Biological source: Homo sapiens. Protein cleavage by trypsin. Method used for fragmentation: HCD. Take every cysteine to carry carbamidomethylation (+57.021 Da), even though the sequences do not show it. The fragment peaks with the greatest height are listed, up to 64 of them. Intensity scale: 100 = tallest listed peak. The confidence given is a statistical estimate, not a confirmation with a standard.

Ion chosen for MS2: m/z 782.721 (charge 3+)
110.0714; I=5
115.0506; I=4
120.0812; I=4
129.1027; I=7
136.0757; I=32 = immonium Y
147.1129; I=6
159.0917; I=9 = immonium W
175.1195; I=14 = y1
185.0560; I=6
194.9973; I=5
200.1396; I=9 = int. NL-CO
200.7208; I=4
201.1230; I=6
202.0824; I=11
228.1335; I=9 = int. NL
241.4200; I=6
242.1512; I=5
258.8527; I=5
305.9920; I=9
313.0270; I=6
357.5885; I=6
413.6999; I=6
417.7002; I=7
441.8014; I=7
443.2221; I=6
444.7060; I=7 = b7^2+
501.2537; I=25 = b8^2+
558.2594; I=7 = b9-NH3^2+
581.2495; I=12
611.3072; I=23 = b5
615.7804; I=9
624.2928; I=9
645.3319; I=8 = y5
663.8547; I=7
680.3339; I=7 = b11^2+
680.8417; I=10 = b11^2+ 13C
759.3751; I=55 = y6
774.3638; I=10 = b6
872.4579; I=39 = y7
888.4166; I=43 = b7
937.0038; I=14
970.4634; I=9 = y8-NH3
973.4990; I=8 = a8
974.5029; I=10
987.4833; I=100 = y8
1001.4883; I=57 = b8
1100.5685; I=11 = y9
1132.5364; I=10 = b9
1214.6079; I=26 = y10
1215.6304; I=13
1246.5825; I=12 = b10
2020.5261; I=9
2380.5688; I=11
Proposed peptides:
  RWGPNYNLMNIDINNNELR, probability 99%
Modified residues: none
Formula: C101H156N32O31S
Calculated mass: 2345.1335 Da
Share of listed intensity explained: 72%
Protein: Outer kinetochore KNL1 complex subunit KNL1 (KNL1, Q8NG31)
Location: 2248-2266
Organism: Homo sapiens
Observed mass: 2345.141 Da
Residues whose order the peaks leave open: R1-N5, N15-L18